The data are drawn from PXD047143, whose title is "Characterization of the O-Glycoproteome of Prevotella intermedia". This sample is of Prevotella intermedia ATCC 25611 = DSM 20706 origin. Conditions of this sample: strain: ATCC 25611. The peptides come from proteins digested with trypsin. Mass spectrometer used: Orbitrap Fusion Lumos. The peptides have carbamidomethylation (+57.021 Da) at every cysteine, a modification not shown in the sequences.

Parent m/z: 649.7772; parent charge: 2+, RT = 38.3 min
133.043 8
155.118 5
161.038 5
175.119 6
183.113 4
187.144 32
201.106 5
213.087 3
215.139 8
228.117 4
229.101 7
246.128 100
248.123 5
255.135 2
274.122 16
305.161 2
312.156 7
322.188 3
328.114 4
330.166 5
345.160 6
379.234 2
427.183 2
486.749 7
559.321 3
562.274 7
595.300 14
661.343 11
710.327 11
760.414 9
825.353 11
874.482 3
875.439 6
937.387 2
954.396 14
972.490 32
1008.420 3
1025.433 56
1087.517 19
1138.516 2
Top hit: CIAEDDSWFR
Match probability: 99%
Chemical formula: C56H79N15O19S
Theoretical neutral mass: 1297.5397 Da
Share of listed intensity explained: 56%
Bonds covered: 8 of 9
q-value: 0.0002
Protein's organism: Prevotella intermedia
Neutral mass: 1297.540 Da
Termini: one end was not made by the enzyme
Residues whose order the peaks leave open: S7-W8
Assignments: a2 246.13, y8 1025.43, b2 274.12, y4 595.30, y7 954.40, y6 825.35, y5 710.33, a1 133.04, b3 345.16, y1 175.12, y2 322.19, y9 1138.52, y2-NH3 305.16